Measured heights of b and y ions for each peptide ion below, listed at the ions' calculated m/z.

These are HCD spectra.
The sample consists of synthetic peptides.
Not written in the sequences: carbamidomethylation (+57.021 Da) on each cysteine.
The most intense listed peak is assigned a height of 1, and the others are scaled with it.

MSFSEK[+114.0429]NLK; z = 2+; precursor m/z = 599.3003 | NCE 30
147.113 : 0.14 <y1>
219.080 : 0.36 <b2>
260.197 : 0.05 <y2>
366.148 : 0.05 <b3>
373.214 : 0.01 <y5^2+>
374.240 : 0.13 <y3>
416.730 : 0.08 <y6^2+>
453.180 : 0.03 <b4>
490.264 : 0.39 <y7^2+>
533.780 : 0.19 <y8^2+>
616.378 : 0.26 <y4>
745.420 : 0.29 <y5>
824.361 : 0.02 <b6>
832.452 : 1.00 <y6>
938.404 : 0.02 <b7>
979.521 : 0.64 <y7>
1051.488 : 0.02 <b8>
1066.553 : 0.61 <y8>

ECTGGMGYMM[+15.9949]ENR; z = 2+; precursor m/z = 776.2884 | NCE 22
175.119 : 0.04 <y1>
289.162 : 0.12 <y2>
290.081 : 0.28 <b2>
391.128 : 0.05 <b3>
418.204 : 0.18 <y3>
448.150 : 0.03 <b4>
505.171 : 0.04 <b5>
565.240 : 0.23 <y4>
631.752 : 0.22 <y11^2+>
636.212 : 0.11 <b6>
696.280 : 0.49 <y5>
711.767 : 0.03 <y12^2+>
856.296 : 0.03 <b8>
859.344 : 0.22 <y6>
916.365 : 1.00 <y7>
1047.406 : 0.19 <y8>
1104.427 : 0.19 <y9>
1161.449 : 0.29 <y10>
1262.496 : 0.29 <y11>

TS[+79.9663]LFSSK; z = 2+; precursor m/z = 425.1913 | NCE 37
147.113 : 0.50 <y1>
234.145 : 0.74 <y2>
234.626 : 0.01 <y4^2+>
269.053 : 0.05 <b2>
291.168 : 0.02 <y5^2+>
321.177 : 0.86 <y3>
468.245 : 1.00 <y4>
581.329 : 0.10 <y5>

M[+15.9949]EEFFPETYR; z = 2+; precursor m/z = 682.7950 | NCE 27
175.119 : 0.03 <y1>
277.085 : 0.37 <b2>
333.166 : 0.04 <y5^2+>
338.182 : 0.03 <y2>
406.128 : 0.40 <b3>
406.701 : 0.02 <y6^2+>
439.230 : 0.07 <y3>
553.196 : 0.18 <b4>
568.273 : 0.03 <y4>
665.325 : 1.00 <y5>
700.265 : 0.06 <b5>
812.394 : 0.41 <y6>
959.462 : 0.40 <y7>
1088.505 : 0.29 <y8>
1217.547 : 0.06 <y9>

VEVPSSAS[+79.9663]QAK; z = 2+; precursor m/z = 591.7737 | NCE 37
147.113 : 0.10 <y1>
218.150 : 0.03 <y2>
229.118 : 1.00 <b2>
328.187 : 0.04 <b3>
346.208 : 0.03 <y3>
428.184 : 0.08 <y8^2+>
671.276 : 0.03 <y6>
855.361 : 0.11 <y8>

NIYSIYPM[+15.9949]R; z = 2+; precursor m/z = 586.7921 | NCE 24
175.119 : 0.01 <y1>
228.134 : 0.63 <b2>
391.198 : 0.20 <b3>
419.207 : 0.22 <y3>
473.229 : 0.10 <y7^2+>
478.230 : 0.06 <b4>
529.771 : 0.01 <y8^2+>
582.270 : 0.36 <y4>
591.314 : 0.01 <b5>
695.354 : 0.16 <y5>
754.377 : 0.02 <b6>
782.387 : 0.44 <y6>
945.450 : 1.00 <y7>

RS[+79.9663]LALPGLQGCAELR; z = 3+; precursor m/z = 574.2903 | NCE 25
175.119 : 0.04 <y1>
288.203 : 0.08 <y2>
324.660 : 0.04 <y5^2+>
353.171 : 0.04 <y6^2+>
359.686 : 0.03 <b6^2+>
388.197 : 0.11 <b7^2+>
417.200 : 0.17 <y7^2+>
417.246 : 0.05 <y3>
444.739 : 0.10 <b8^2+>
473.742 : 0.06 <y8^2+>
488.283 : 0.17 <y4>
508.228 : 0.12 <b4>
508.768 : 0.03 <b9^2+>
537.279 : 0.08 <b10^2+>
550.779 : 0.69 <y10^2+>
607.322 : 0.03 <y11^2+>
617.294 : 0.01 <b11^2+>
621.312 : 0.98 <b5>
648.313 : 0.16 <y5>
705.335 : 1.00 <y6>
775.386 : 0.64 <b7>
833.393 : 0.52 <y7>
888.470 : 0.28 <b8>
946.477 : 0.02 <y8>
1003.499 : 0.06 <y9>
1016.529 : 0.03 <b9>
1073.550 : 0.01 <b10>
1100.552 : 0.02 <y10>

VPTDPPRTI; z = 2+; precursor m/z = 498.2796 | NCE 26
197.128 : 0.09 <b2>
292.182 : 0.07 <y5^2+>
298.176 : 0.03 <b3>
413.203 : 0.16 <b4>
448.745 : 1.00 <y8^2+>
486.303 : 0.03 <y4>
583.356 : 0.55 <y5>
698.383 : 0.09 <y6>
799.431 : 0.17 <y7>
896.484 : 0.05 <y8>

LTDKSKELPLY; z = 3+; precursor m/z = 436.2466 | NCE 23
182.081 : 0.92 <y1>
215.139 : 0.17 <b2>
295.165 : 0.04 <y2>
330.166 : 0.02 <b3>
392.218 : 0.04 <y3>
458.261 : 0.15 <b4>
489.287 : 0.02 <y8^2+>
506.787 : 0.42 <b9^2+>
546.800 : 0.09 <y9^2+>
563.329 : 1.00 <b10^2+>
597.324 : 0.36 <y10^2+>
802.430 : 0.03 <b7>
915.515 : 0.07 <b8>
1012.567 : 0.11 <b9>

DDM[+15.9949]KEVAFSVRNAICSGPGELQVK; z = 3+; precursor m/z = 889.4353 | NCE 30
147.113 : 0.35 <y1>
231.061 : 0.12 <b2>
246.181 : 0.38 <y2>
374.240 : 0.15 <y3>
378.097 : 0.38 <b3>
487.324 : 0.19 <y4>
506.192 : 0.12 <b4>
635.234 : 0.27 <b5>
647.808 : 0.04 <b11^2+>
734.303 : 0.19 <b6>
740.348 : 0.12 <b13^2+>
764.899 : 0.19 <y14^2+>
770.441 : 0.19 <y7>
796.891 : 0.12 <b14^2+>
805.340 : 0.12 <b7>
814.433 : 0.08 <y15^2+>
827.462 : 0.19 <y8>
857.949 : 0.38 <y16^2+>
876.906 : 0.04 <b15^2+>
914.494 : 0.19 <y9>
920.422 : 0.04 <b16^2+>
931.483 : 0.54 <y17^2+>
948.933 : 0.15 <b17^2+>
967.002 : 1.00 <y18^2+>
1016.536 : 0.81 <y19^2+>
1074.525 : 0.23 <y10>
1081.057 : 0.92 <y20^2+>
1090.491 : 0.15 <b20^2+>
1145.105 : 0.23 <y21^2+>
1211.062 : 0.08 <b22^2+>

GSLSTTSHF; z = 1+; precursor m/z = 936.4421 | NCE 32
303.145 : 1.00 <y2>
345.177 : 0.05 <b4>
390.177 : 0.40 <y3>
491.225 : 0.22 <y4>
592.273 : 0.14 <y5>
679.305 : 0.15 <y6>
771.363 : 0.16 <b8>
792.389 : 0.06 <y7>
879.421 : 0.04 <y8>

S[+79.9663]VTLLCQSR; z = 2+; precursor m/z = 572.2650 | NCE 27
175.119 : 0.05 <y1>
262.151 : 0.06 <y2>
267.074 : 0.10 <b2>
332.166 : 0.02 <y5^2+>
368.122 : 0.19 <b3>
388.708 : 0.01 <y6^2+>
390.210 : 0.12 <y3>
439.232 : 0.08 <y7^2+>
481.206 : 0.06 <b4>
550.240 : 0.76 <y4>
594.290 : 0.01 <b5>
663.324 : 1.00 <y5>
776.408 : 0.45 <y6>
877.456 : 0.42 <y7>